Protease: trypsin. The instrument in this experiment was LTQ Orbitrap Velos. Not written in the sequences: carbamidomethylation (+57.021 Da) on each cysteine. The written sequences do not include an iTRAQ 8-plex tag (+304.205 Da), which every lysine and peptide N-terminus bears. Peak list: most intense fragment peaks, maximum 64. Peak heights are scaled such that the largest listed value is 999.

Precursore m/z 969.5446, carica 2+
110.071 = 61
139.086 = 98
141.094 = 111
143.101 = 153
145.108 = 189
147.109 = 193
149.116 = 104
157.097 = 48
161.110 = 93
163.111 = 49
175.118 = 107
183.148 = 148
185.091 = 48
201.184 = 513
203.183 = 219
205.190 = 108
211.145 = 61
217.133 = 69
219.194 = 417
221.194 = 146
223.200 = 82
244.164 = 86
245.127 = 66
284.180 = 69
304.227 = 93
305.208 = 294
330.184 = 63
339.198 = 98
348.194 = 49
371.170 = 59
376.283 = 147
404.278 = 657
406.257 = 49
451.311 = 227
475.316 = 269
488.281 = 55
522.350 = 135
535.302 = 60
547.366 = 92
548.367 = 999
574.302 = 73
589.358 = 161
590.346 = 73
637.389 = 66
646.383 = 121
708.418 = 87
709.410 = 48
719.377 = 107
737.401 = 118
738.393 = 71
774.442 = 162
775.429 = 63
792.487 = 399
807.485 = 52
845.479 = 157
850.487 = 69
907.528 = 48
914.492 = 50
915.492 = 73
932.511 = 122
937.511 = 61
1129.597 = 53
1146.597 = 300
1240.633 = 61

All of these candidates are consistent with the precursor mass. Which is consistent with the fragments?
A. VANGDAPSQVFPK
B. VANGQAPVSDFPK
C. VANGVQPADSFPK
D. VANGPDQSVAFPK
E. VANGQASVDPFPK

It's E: VANGQASVDPFPK. Matched b and y fragment ions: 6 for A, 8 for B, 6 for C, 6 for D and 12 for E.

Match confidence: confident, 99%
Annotated peaks:
548.367 → y2
404.278 → b1
792.487 → y4
1146.597 → b9
475.316 → b2
451.311 → y1
774.442 → b5
589.358 → b3
845.479 → b6
376.283 → a1
932.511 → b7
646.383 → b4
915.492 → b7-NH3
217.133 → int(PF-CO)
245.127 → int(PF)
1129.597 → b9-NH3
914.492 → b7-H2O
907.528 → y5